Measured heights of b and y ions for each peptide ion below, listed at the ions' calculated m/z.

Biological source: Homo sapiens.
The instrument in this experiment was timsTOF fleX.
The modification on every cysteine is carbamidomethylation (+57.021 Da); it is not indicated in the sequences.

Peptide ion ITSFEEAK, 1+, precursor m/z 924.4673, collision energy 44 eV
347.193	58	y3
476.235	72	y4
578.282	47	b5
623.304	48	y5
707.325	46	b6
710.336	37	y6
778.362	40	b7
811.383	100	y7

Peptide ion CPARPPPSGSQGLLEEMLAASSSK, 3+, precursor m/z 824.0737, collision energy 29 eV
321.177	39	y3
408.209	37	y4
479.246	94	y5
485.229	49	b4
504.240	35	b10++
550.283	29	y6
568.269	58	b11++
596.780	42	b12++
653.322	31	b13++
663.367	46	y7
709.864	100	b14++
732.374	13	y14++
774.385	50	b15++
794.408	32	y8
804.401	27	y16++
838.907	30	b16++
863.419	27	b8
904.427	32	b17++
920.441	24	b9
923.450	36	y9
960.969	42	b18++
993.496	20	y20++
996.487	38	b19++
1007.473	27	b10
1032.006	19	b20++
1052.493	28	y10
1075.522	46	b21++
1155.592	45	y23++
1165.577	37	y11
1192.553	47	b12

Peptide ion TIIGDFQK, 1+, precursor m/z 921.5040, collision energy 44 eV
422.240	100	y3
500.271	45	b5
594.288	87	y5
647.340	79	b6
707.372	86	y6
775.398	51	b7
820.456	38	y7

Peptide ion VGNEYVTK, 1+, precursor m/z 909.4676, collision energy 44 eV
347.229	25	y3
400.183	100	b4
510.292	87	y4
563.246	83	b5
662.314	67	b6
753.378	96	y6
763.362	62	b7

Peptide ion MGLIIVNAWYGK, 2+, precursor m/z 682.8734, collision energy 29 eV
302.153	6	b3
367.198	50	y3
415.237	46	b4
528.321	44	b5
553.277	35	y4
624.314	53	y5
627.390	42	b6
738.357	55	y6
812.470	26	b8
837.425	100	y7
950.509	57	y8
998.549	35	b9
1063.594	28	y9
1176.678	6	y10
1233.699	32	y11

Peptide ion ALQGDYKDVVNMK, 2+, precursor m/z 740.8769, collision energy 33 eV
278.153	48	y2
392.196	77	y3
491.265	54	y4
705.360	100	y6
776.394	22	b7
833.455	21	y7
891.421	46	b8
990.489	61	b9
996.518	9	y8
1089.557	50	b10
1168.567	8	y10
1334.641	41	b12